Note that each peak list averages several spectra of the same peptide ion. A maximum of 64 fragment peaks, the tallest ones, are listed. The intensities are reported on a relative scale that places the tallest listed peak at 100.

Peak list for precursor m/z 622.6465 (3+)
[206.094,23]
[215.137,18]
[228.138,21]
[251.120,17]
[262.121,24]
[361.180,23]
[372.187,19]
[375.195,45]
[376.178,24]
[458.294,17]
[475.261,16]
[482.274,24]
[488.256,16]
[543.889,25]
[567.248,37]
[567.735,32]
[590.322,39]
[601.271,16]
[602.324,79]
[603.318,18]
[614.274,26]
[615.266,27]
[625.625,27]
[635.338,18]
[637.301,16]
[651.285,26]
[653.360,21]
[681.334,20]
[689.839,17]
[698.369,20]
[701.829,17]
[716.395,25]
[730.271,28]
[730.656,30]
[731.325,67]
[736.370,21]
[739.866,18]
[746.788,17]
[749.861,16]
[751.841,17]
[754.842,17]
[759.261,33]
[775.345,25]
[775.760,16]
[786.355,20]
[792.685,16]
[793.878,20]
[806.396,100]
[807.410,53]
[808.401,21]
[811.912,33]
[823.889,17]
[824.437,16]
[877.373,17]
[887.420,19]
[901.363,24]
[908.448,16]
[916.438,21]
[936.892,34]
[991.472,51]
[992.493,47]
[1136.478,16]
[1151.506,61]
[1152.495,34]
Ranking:
1. GAVFNLLC(+57.02)GQTDNVVMK | probable
Mods: carbamidomethylation on C8; Bonds covered: 7 of 16; Order not fixed by the main ion series: G1-V3, N5-L6, G9-Q10, T11-D12, N13-K17
Assignments:
[206.094,23] <?>
[215.137,18] <?>
[228.138,21] <b3>
[251.120,17] <?>
[262.121,24] <?>
[361.180,23] <internal VFN>
[372.187,19] <?>
[375.195,45] <b4>
[376.178,24] <?>
[458.294,17] <?>
[475.261,16] <?>
[482.274,24] <?>
[488.256,16] <?>
[543.889,25] <?>
[567.248,37] <y10-H2O(2+)>
[567.735,32] <y10-NH3(2+)>
[590.322,39] <y5>
[601.271,16] <?>
[602.324,79] <b6>
[603.318,18] <b6 M+1>
[614.274,26] <?>
[615.266,27] <?>
[625.625,27] <?>
[635.338,18] <?>
[637.301,16] <?>
[651.285,26] <?>
[653.360,21] <?>
[681.334,20] <?>
[689.839,17] <?>
[698.369,20] <b7-NH3>
[701.829,17] <?>
[716.395,25] <?>
[730.271,28] <?>
[730.656,30] <?>
[731.325,67] <?>
[736.370,21] <?>
[739.866,18] <?>
[746.788,17] <?>
[749.861,16] <?>
[751.841,17] <?>
[754.842,17] <?>
[759.261,33] <?>
[775.345,25] <?>
[775.760,16] <?>
[786.355,20] <?>
[792.685,16] <?>
[793.878,20] <?>
[806.396,100] <y7>
[807.410,53] <y7 M+1>
[808.401,21] <y7 M+2>
[811.912,33] <?>
[823.889,17] <?>
[824.437,16] <?>
[877.373,17] <?>
[887.420,19] <?>
[901.363,24] <?>
[908.448,16] <?>
[916.438,21] <y8-H2O>
[936.892,34] <?>
[991.472,51] <y9>
[992.493,47] <?>
[1136.478,16] <?>
[1151.506,61] <y10>
[1152.495,34] <y10 M+1>

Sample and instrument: The material is from Zea mays. Peptides were fragmented with CID.